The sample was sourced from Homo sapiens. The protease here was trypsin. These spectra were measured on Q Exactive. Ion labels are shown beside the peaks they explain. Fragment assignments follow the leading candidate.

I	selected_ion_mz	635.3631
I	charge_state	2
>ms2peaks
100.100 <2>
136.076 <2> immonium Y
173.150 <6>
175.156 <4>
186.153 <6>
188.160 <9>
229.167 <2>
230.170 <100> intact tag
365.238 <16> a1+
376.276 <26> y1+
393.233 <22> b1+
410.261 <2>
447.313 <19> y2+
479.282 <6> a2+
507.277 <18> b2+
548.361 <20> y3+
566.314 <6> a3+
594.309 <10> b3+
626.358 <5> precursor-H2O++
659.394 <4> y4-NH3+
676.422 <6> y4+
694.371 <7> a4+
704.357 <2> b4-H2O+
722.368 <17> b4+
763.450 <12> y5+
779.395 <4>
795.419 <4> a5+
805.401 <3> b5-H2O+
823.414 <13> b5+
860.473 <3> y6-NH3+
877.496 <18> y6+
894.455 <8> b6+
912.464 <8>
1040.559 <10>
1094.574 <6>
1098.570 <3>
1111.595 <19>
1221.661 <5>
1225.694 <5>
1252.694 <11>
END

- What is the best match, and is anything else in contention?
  {"[TMT6plex]-YNSQTAK[TMT6plex]": 0.99}

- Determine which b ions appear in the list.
  b1, b2, b3, b4, b5 and b6.